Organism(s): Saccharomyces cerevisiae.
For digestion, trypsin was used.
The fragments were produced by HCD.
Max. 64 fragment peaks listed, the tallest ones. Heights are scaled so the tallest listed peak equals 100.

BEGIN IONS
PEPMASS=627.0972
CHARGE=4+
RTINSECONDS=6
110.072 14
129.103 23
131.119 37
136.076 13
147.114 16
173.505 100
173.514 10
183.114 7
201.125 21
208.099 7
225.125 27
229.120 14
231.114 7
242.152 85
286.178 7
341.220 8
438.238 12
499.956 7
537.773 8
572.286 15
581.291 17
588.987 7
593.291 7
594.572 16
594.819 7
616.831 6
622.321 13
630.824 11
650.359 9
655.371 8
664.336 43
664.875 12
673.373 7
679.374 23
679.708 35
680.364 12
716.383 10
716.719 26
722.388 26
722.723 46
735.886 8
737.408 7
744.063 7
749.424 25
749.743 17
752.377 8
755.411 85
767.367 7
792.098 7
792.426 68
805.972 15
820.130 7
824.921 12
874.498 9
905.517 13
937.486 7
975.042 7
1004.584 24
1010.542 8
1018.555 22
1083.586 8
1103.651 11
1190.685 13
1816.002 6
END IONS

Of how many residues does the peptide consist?
22 amino acid residues.

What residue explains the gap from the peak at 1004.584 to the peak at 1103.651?
It works out to 99.067, which fits valine (V) (residue mass 99.068).

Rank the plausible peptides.
LQVESSNHIGIHSVVIKPEYQK
ID confidence: confident

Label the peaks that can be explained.
110.072 immonium H
129.103 y1-H2O
136.076 immonium Y
147.114 y1
201.125 int VE-CO
225.125 b2-NH3
229.120 int VE
242.152 b2
286.178 int SVV
341.220 b3
438.238 y3
499.956 y13+++
650.359 y17+++
655.371 y11-H2O++
664.336 y5
679.374 y18+++
679.708 y18+++ iso1
722.388 y19+++
722.723 y19+++ iso1
749.424 y13++
755.411 y20+++
792.426 y6
805.972 y14++
874.498 y15++
905.517 y7
975.042 y17++
1004.584 y8
1018.555 y18++
1103.651 y9
1190.685 y10

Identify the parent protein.
Polyamine N-acetyltransferase 1 (PAA1, Q12447), residues 95 to 116.